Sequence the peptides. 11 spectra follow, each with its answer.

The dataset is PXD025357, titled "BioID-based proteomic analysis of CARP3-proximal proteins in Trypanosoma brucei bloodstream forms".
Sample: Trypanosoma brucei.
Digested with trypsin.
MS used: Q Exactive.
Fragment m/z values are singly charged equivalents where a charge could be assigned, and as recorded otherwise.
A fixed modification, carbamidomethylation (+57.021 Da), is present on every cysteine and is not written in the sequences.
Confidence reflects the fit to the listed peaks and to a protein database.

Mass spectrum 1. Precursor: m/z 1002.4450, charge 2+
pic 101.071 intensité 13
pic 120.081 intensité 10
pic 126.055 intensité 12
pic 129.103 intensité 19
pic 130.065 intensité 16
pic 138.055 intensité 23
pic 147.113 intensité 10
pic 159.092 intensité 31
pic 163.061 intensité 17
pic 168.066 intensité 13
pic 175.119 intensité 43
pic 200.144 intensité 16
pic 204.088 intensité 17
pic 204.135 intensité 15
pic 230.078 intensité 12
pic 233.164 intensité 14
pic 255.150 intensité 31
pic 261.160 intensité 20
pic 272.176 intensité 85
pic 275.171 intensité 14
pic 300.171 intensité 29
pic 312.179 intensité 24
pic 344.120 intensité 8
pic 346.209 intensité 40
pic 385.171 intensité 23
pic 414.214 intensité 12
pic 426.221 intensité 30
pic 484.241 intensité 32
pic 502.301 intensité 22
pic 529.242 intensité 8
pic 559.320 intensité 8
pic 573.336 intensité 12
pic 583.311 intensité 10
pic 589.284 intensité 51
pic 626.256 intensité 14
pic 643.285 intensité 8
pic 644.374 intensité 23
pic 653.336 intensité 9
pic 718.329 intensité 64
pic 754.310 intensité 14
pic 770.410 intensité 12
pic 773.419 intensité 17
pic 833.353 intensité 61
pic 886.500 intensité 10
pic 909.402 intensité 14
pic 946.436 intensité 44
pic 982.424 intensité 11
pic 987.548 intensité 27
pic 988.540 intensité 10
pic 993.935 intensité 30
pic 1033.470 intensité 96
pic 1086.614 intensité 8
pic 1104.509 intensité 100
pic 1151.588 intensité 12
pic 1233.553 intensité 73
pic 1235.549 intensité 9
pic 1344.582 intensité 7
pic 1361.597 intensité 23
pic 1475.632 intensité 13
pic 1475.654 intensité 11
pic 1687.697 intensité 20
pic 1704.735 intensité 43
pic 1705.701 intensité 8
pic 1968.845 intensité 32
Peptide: WLNDNQEASLDEYNHR (very high, 99%)
Modifications: none
Theoretical neutral mass: 2002.8769 Da
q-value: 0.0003
Peak labels:
m/z 101.07: immonium Q
m/z 159.09: immonium W
m/z 175.12: y1
m/z 230.08: ND internal
m/z 272.18: a2
m/z 300.17: b2
m/z 312.18: y2
m/z 344.12: NDN internal
m/z 414.21: b3
m/z 426.22: y3
m/z 529.24: b4
m/z 589.28: y4
m/z 626.26: b5-NH3
m/z 643.29: b5
m/z 718.33: y5
m/z 754.31: b6-NH3
m/z 833.35: y6
m/z 909.40: y15++
m/z 946.44: y7
m/z 993.94: parent-NH3++
m/z 1033.47: y8
m/z 1104.51: y9
m/z 1233.55: y10
m/z 1344.58: y11-NH3
m/z 1361.60: y11
m/z 1475.65: y12
m/z 1687.70: y14-NH3
m/z 1704.74: y14

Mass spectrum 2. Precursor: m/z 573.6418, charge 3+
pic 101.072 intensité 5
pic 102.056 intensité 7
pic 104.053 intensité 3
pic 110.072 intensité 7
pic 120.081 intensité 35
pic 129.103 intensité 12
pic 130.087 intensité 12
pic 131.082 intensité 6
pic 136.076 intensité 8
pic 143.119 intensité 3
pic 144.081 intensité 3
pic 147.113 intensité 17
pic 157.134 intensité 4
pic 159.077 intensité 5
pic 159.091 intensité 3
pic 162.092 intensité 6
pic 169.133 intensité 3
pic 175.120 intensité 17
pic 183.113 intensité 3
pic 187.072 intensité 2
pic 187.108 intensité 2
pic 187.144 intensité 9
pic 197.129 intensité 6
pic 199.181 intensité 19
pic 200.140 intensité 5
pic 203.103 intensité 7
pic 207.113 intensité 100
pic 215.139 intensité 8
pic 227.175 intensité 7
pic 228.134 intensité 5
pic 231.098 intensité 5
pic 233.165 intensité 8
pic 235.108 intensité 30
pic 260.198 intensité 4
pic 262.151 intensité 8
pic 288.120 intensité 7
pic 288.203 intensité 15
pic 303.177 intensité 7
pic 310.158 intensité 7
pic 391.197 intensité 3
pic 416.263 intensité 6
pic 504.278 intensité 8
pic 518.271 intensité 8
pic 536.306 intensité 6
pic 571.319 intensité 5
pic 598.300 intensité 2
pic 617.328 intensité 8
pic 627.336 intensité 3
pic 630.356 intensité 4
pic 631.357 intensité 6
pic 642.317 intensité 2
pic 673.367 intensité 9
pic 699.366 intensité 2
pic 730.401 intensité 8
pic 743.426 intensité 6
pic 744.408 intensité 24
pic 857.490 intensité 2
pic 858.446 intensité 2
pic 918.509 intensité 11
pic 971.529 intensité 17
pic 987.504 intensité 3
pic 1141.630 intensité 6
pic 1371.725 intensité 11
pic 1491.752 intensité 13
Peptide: SFLTEGLNIAHEFIK (very high, 99%)
Modifications: none
Theoretical neutral mass: 1717.9039 Da
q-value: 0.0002
Peak labels:
m/z 102.06: immonium E
m/z 110.07: immonium H
m/z 120.08: immonium F
m/z 129.10: y1-H2O
m/z 130.09: y1-NH3
m/z 147.11: y1
m/z 159.08: EG-CO internal
m/z 187.07: EG internal
m/z 187.14: LT-CO internal
m/z 197.13: LT-H2O internal
m/z 200.14: LN-CO internal
m/z 203.10: TE-CO internal
m/z 207.11: a2
m/z 215.14: LT internal
m/z 228.13: LN internal
m/z 231.10: TE internal
m/z 235.11: b2
m/z 260.20: y2
m/z 288.12: TEG internal
m/z 536.31: y4
m/z 571.32: y10++
m/z 627.34: y11-NH3++
m/z 673.37: y5
m/z 744.41: y6
m/z 857.49: y7
m/z 971.53: y8
m/z 1141.63: y10
m/z 1371.73: y12

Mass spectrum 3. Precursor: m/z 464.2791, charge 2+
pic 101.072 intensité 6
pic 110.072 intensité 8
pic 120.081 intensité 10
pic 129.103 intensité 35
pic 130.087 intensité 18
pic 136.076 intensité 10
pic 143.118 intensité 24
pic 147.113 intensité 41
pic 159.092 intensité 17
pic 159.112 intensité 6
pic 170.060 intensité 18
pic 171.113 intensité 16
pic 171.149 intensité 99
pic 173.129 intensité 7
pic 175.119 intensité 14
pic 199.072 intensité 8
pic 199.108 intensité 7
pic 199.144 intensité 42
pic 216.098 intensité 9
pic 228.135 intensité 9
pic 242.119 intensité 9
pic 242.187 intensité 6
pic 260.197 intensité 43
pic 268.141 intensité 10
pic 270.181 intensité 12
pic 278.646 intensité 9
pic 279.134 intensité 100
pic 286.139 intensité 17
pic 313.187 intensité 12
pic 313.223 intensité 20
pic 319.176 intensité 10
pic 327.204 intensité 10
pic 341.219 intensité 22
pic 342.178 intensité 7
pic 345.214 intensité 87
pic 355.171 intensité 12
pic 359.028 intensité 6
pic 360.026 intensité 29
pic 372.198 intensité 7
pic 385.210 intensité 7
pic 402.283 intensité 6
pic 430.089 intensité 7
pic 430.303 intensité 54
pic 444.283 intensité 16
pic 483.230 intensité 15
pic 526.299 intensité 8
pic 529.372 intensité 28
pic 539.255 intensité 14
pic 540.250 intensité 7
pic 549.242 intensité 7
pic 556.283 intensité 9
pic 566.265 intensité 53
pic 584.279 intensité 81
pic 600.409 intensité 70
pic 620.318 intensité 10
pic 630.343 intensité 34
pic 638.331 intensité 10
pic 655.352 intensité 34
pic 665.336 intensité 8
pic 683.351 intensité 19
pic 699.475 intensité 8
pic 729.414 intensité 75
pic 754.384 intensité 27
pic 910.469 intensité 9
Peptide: VVVGEVPTK (very high, 99%)
Modifications: none
Theoretical neutral mass: 926.5437 Da
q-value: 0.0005
Peak labels:
m/z 129.10: y1-H2O
m/z 130.09: y1-NH3
m/z 147.11: y1
m/z 171.15: a2
m/z 199.14: b2
m/z 286.14: VGE internal
m/z 327.20: y3-H2O
m/z 345.21: y3
m/z 385.21: VVGE internal
m/z 444.28: y4
m/z 630.34: y6
m/z 729.41: y7

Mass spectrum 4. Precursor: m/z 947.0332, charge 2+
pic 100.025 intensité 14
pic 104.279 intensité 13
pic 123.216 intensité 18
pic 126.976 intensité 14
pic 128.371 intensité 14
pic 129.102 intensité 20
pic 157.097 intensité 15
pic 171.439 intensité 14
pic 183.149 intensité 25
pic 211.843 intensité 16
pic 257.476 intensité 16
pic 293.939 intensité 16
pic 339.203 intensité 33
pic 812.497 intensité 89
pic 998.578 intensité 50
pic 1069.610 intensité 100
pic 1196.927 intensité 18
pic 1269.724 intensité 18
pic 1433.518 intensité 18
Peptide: SPTPIQSIAWPILLNSR (high, 90%)
Modifications: none
Theoretical neutral mass: 1892.0520 Da
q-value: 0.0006
Peak labels:
m/z 157.10: a2
m/z 339.20: PIQ internal
m/z 812.50: y7
m/z 998.58: y8
m/z 1069.61: y9
m/z 1269.72: y11

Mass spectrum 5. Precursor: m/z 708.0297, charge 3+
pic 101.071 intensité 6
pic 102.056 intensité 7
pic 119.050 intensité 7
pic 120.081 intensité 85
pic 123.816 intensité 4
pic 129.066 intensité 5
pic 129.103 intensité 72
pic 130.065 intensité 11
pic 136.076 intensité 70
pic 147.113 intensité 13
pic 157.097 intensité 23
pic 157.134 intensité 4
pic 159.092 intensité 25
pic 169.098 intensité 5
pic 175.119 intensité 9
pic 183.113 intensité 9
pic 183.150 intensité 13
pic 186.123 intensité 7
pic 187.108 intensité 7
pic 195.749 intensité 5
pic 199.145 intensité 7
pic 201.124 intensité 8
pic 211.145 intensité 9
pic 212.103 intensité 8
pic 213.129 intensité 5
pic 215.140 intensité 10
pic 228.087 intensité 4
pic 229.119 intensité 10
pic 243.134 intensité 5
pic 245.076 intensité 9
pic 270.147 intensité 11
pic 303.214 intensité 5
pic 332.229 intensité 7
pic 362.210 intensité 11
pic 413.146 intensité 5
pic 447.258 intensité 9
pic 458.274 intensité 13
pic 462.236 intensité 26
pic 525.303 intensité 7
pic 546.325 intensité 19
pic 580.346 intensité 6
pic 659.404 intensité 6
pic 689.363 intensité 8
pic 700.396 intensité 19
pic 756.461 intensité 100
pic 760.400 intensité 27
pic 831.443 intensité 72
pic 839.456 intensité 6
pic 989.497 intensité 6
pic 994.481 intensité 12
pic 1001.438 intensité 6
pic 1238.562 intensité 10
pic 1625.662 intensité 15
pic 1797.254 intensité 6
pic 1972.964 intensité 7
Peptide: GVVSTVVELDEYAANLWEK (high, 90%)
Modifications: none
Theoretical neutral mass: 2121.0630 Da
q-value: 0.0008
Peak labels:
m/z 102.06: immonium E
m/z 129.10: a2
m/z 136.08: immonium Y
m/z 147.11: y1
m/z 157.10: b2
m/z 159.09: immonium W
m/z 169.10: VS-H2O internal
m/z 183.11: TV-H2O internal
m/z 187.11: VS internal
m/z 199.15: VV internal
m/z 201.12: TV internal
m/z 215.14: EL-CO internal
m/z 229.12: VE internal
m/z 243.13: EL internal
m/z 245.08: DE internal
m/z 462.24: y3
m/z 525.30: b6-H2O
m/z 689.36: y5
m/z 760.40: y6
m/z 831.44: y7
m/z 1238.56: y10

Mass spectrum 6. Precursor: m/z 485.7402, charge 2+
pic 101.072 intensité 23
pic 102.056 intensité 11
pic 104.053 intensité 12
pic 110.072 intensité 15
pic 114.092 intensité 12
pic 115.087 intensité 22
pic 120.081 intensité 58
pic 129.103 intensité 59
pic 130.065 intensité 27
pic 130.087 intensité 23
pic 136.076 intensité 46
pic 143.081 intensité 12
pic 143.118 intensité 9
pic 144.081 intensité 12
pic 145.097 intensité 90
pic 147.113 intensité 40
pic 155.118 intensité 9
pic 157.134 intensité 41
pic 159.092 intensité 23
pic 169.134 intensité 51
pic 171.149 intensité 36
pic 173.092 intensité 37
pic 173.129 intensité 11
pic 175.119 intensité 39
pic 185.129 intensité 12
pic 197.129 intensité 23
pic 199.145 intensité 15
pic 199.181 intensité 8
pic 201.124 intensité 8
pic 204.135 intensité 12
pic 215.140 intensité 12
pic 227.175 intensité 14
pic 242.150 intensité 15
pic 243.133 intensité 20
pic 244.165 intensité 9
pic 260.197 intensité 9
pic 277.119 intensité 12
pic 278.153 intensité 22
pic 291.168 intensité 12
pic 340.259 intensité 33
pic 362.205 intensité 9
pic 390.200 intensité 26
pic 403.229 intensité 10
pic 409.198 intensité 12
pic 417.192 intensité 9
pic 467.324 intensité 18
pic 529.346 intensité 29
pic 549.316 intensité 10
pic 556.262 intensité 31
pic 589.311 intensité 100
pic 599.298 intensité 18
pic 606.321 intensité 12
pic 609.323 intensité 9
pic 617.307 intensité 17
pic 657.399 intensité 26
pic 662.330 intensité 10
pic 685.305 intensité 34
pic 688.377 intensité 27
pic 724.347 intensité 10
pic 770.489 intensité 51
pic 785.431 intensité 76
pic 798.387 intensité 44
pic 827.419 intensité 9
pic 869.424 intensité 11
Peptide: TAIEFMMK (very high, 99%)
Modifications: none
Theoretical neutral mass: 969.4664 Da
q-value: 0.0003
Peak labels:
m/z 102.06: immonium E
m/z 104.05: immonium M
m/z 120.08: immonium F
m/z 129.10: y1-H2O
m/z 130.09: y1-NH3
m/z 145.10: a2
m/z 147.11: y1
m/z 173.09: b2
m/z 278.15: y2
m/z 390.20: IEF internal
m/z 409.20: y3
m/z 556.26: y4
m/z 685.31: y5
m/z 798.39: y6
m/z 869.42: y7

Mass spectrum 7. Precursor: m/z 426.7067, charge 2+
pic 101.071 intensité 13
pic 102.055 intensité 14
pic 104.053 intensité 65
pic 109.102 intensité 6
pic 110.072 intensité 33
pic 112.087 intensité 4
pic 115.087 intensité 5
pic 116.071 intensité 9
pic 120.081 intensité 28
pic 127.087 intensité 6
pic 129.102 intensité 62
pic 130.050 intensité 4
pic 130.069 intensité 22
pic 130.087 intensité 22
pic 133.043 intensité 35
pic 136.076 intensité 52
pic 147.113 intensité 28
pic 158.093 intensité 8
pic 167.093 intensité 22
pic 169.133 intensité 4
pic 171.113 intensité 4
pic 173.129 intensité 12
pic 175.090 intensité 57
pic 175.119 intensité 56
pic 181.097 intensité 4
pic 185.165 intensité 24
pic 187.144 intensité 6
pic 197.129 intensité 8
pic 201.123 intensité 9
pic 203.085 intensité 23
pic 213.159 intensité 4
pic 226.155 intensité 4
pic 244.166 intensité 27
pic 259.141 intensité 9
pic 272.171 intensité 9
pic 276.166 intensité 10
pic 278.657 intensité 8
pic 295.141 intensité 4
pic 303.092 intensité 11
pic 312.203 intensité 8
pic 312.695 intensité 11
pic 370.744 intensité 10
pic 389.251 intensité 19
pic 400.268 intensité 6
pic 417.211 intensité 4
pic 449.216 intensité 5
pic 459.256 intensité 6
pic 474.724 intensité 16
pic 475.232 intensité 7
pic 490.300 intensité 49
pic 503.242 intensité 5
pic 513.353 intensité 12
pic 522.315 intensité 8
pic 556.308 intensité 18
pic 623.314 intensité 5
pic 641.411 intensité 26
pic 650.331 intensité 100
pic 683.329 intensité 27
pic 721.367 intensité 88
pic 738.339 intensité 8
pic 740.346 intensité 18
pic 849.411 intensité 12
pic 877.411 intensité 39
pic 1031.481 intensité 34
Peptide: MACTITR (very high, 99%)
Modifications: only the fixed ones
Theoretical neutral mass: 851.3993 Da
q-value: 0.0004
Peak labels:
m/z 104.05: immonium M
m/z 112.09: immonium R-NH3
m/z 133.04: immonium C(cam)
m/z 158.09: y1-NH3
m/z 175.09: a2
m/z 175.12: y1
m/z 203.09: b2
m/z 259.14: y2-NH3
m/z 276.17: y2
m/z 389.25: y3
m/z 490.30: y4
m/z 650.33: y5
m/z 721.37: y6

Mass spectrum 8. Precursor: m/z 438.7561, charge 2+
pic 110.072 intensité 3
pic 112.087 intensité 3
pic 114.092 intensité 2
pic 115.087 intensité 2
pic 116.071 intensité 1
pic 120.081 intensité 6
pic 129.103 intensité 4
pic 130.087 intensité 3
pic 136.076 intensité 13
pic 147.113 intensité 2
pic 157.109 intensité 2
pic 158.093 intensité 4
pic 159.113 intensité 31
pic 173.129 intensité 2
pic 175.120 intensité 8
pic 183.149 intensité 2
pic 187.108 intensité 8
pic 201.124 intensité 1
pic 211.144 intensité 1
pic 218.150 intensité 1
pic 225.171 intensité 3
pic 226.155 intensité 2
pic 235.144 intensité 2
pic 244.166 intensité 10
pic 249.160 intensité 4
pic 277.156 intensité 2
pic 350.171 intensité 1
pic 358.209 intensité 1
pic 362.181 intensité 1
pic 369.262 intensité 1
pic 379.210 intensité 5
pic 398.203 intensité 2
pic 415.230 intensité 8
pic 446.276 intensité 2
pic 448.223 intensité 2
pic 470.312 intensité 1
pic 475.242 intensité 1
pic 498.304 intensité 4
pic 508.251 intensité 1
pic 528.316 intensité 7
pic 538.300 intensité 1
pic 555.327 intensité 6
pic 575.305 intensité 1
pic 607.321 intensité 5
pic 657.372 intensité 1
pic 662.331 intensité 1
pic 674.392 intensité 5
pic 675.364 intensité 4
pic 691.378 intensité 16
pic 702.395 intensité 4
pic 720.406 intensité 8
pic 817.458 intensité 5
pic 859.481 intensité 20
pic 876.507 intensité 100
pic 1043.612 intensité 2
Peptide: RLVEGFR (very high, 99%)
Modifications: none
Theoretical neutral mass: 875.4977 Da
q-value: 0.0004
Peak labels:
m/z 112.09: immonium R-NH3
m/z 120.08: immonium F
m/z 157.11: y1-H2O
m/z 158.09: y1-NH3
m/z 175.12: y1
m/z 362.18: y3-NH3
m/z 369.26: b3
m/z 379.21: y3
m/z 470.31: a4
m/z 498.30: b4
m/z 508.25: y4
m/z 538.30: b5-NH3
m/z 555.33: b5
m/z 607.32: y5
m/z 702.40: b6
m/z 720.41: y6
m/z 876.51: parent

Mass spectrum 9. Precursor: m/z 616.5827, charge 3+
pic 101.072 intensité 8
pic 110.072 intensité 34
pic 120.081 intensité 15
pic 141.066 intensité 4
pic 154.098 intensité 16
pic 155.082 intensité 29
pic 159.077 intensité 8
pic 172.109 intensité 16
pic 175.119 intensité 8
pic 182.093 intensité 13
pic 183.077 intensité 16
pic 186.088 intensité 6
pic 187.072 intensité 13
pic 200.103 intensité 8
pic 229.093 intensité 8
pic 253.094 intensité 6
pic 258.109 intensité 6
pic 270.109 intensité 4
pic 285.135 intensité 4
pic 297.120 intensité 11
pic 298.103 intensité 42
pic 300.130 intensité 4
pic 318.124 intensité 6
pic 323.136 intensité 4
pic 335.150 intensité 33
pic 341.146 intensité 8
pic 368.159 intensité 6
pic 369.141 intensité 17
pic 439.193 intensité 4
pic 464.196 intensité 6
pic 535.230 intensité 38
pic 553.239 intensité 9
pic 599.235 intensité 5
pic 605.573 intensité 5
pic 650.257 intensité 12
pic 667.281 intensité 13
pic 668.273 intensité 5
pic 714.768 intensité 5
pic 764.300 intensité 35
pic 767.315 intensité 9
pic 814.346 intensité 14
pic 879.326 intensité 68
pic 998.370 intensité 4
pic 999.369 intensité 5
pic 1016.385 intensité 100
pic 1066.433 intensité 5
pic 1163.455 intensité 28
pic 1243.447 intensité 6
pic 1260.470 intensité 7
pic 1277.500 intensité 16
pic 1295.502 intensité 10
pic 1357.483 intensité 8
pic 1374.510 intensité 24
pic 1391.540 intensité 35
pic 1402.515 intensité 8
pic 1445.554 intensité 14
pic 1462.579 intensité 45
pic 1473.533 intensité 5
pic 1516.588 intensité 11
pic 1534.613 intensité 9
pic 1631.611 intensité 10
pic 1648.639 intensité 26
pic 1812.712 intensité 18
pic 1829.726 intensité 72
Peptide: QADAANNFHDNDAECR (very high, 99%)
Modifications: only the fixed ones
Theoretical neutral mass: 1846.7289 Da
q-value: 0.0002
Peak labels:
m/z 101.07: a1
m/z 110.07: immonium H
m/z 120.08: immonium F
m/z 159.08: AD-CO internal
m/z 172.11: a2
m/z 175.12: y1
m/z 182.09: b2-H2O
m/z 183.08: b2-NH3
m/z 186.09: AN internal
m/z 187.07: AD internal
m/z 200.10: b2
m/z 229.09: NN internal
m/z 253.09: HD internal
m/z 258.11: ADA internal
m/z 285.14: FH internal
m/z 297.12: b3-H2O
m/z 298.10: b3-NH3
m/z 300.13: ANN internal
m/z 318.12: y2-NH3
m/z 335.15: y2
m/z 368.16: b4-H2O
m/z 369.14: b4-NH3
m/z 439.19: b5-H2O
m/z 464.20: y3
m/z 535.23: y4
m/z 553.24: b6-H2O
m/z 650.26: y5
m/z 667.28: b7-H2O
m/z 764.30: y6
m/z 767.32: y13++
m/z 814.35: b8-H2O
m/z 879.33: y7
m/z 998.37: y8-H2O
m/z 999.37: y8-NH3
m/z 1016.39: y8
m/z 1066.43: b10-H2O
m/z 1163.46: y9
m/z 1260.47: y10-NH3
m/z 1277.50: y10
m/z 1295.50: b12-H2O
m/z 1374.51: y11-NH3
m/z 1391.54: y11
m/z 1445.55: y12-NH3
m/z 1462.58: y12
m/z 1516.59: y13-NH3
m/z 1631.61: y14-NH3
m/z 1648.64: y14

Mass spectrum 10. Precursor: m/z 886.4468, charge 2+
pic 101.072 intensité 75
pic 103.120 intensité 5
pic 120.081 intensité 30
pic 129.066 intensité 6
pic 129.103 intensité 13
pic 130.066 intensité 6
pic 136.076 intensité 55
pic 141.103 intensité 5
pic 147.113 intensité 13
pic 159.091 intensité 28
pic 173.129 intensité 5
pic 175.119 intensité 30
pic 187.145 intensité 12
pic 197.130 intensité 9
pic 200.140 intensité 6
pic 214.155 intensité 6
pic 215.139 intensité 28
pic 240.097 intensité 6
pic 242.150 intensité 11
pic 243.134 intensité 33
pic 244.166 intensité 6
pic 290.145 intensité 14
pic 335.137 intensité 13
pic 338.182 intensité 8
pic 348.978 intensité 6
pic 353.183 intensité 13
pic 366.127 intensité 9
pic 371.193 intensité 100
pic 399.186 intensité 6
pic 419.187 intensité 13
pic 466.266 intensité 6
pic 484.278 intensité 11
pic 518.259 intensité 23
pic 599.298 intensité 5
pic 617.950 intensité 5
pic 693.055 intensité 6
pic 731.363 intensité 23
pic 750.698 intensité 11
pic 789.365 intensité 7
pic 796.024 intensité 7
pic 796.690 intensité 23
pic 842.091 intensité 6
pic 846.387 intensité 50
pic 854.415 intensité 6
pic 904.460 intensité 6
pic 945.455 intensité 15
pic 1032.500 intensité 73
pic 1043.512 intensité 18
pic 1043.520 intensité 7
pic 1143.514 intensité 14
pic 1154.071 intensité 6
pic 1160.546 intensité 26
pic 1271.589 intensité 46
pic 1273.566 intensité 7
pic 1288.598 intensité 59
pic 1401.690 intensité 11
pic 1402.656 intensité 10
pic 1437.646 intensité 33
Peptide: LEQIQQSVDNVVEDR (very high, 99%)
Modifications: none
Theoretical neutral mass: 1770.8748 Da
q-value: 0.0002
Peak labels:
m/z 101.07: immonium Q
m/z 175.12: y1
m/z 214.16: QI-CO internal
m/z 215.14: a2
m/z 242.15: QI internal
m/z 243.13: b2
m/z 290.15: y2
m/z 353.18: b3-H2O
m/z 371.19: b3
m/z 419.19: y3
m/z 466.27: b4-H2O
m/z 484.28: b4
m/z 518.26: y4
m/z 731.36: y6
m/z 846.39: y7
m/z 945.46: y8
m/z 1032.50: y9
m/z 1143.51: y10-NH3
m/z 1160.55: y10
m/z 1271.59: y11-NH3
m/z 1288.60: y11
m/z 1401.69: y12

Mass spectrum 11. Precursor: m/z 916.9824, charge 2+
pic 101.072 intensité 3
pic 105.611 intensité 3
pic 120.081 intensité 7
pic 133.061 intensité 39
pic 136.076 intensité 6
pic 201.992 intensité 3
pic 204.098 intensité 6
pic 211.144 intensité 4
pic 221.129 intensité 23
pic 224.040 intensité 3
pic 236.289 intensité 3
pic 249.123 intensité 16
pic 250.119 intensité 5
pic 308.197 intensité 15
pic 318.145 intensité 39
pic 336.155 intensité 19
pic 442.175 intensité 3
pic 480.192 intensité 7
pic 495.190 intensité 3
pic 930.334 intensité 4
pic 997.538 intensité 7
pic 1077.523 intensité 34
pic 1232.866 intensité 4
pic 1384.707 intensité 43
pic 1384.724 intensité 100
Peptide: TFSIPPLPWGYDGLAAK (high, 90%)
Modifications: none
Theoretical neutral mass: 1831.9509 Da
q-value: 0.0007
Peak labels:
m/z 120.08: immonium F
m/z 136.08: immonium Y
m/z 211.14: IP internal
m/z 221.13: a2
m/z 249.12: b2
m/z 308.20: IPP internal
m/z 318.15: b3-H2O
m/z 336.16: b3
m/z 1077.52: y10
m/z 1384.72: y13